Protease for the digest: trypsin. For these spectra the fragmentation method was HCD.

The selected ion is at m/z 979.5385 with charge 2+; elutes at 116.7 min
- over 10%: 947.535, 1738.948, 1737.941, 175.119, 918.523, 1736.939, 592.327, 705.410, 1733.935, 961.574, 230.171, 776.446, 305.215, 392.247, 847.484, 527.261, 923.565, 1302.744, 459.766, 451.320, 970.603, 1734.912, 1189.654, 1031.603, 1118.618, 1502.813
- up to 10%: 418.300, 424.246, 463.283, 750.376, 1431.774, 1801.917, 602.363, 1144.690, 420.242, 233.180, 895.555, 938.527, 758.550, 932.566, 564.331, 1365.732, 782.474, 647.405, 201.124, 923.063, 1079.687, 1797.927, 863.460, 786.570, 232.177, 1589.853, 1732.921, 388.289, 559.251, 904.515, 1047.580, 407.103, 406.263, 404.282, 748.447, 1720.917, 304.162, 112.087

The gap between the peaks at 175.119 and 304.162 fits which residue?
The step is 129.043; glutamate (E) has residue mass 129.043 and matches it.

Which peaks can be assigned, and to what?
y1 +R (175.12), y2 +E (304.16), b1 +[TMTpro]-S (392.25), b2 +A (463.28), b3 +E (592.33), b4 +L (705.41), b5 +A (776.45), b6 +A (847.48), b7 +A (918.52), b8 +L (1031.60), b9 +L (1144.69), y6-CH4SO (750.38), y7-CH4SO (863.46), y9-CH4SO (1047.58), y10-CH4SO (1118.62), y11-CH4SO (1189.65), y12-CH4SO (1302.74), y14-CH4SO (1502.81), a3 (564.33), precursor-CH4SO++ (947.54), immonium R-NH3 (112.09), intact tag (305.22)

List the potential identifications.
  [TMTpro]-SAELAAALLSIYM[Oxidation]ER [99%]

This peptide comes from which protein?
Extended synaptotagmin-1 (ESYT1, Q9BSJ8, Homo sapiens), residues 792 to 806.

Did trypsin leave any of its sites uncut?
None present.